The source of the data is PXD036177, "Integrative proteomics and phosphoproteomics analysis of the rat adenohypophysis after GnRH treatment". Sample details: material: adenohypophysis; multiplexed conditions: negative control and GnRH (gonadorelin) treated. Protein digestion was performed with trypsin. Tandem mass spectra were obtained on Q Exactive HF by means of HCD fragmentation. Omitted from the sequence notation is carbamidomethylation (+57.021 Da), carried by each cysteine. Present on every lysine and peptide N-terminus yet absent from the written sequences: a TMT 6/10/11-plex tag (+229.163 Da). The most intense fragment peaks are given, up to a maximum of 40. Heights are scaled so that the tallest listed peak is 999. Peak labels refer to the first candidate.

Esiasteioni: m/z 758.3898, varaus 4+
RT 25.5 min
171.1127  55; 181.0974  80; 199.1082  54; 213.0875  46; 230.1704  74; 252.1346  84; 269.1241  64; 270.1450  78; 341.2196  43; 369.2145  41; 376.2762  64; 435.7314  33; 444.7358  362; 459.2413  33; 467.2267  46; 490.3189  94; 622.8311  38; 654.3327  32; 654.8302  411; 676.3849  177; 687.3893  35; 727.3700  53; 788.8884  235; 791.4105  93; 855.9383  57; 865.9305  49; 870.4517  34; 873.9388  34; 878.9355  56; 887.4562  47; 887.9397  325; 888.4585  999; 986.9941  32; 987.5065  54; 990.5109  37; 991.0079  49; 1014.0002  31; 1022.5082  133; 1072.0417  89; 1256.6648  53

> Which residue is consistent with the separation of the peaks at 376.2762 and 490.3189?
The residue matching the gap of 114.0427 is asparagine (N), residue mass 114.0429.

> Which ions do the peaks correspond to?
376.2762	y1+
490.3189	y2+
676.3849	y4+
791.4105	y5+
888.4585	y6+
444.7358	y6++
1256.6648	y10+
459.2413	b3+
654.8302	b8++
788.8884	b11++
887.9397	b13++
986.9941	b15++
1022.5082	b16++
1072.0417	b17++
870.4517	y6-H2O+
435.7314	y6-H2O++
878.9355	b13-H2O++
1014.0002	b16-NH3++
171.1127	int. AV
181.0974	int. PT-H2O
199.1082	int. PT
213.0875	int. PD
252.1346	int. PTA-H2O
269.1241	int. PGN
270.1450	int. PTA
369.2145	int. PTAV
467.2267	int. PGNPT
230.1704	cleaved tag

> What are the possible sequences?
GGDM(ox)SEEKPGNPTPTAVPDGENK
Conf.: 99%
Other possibilities: none close

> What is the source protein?
Thioredoxin-related transmembrane protein 2 (Tmx2, Q5XIK2), residues 270 to 292.

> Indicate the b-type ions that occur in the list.
b3, b8, b11, b13, b15, b16 and b17.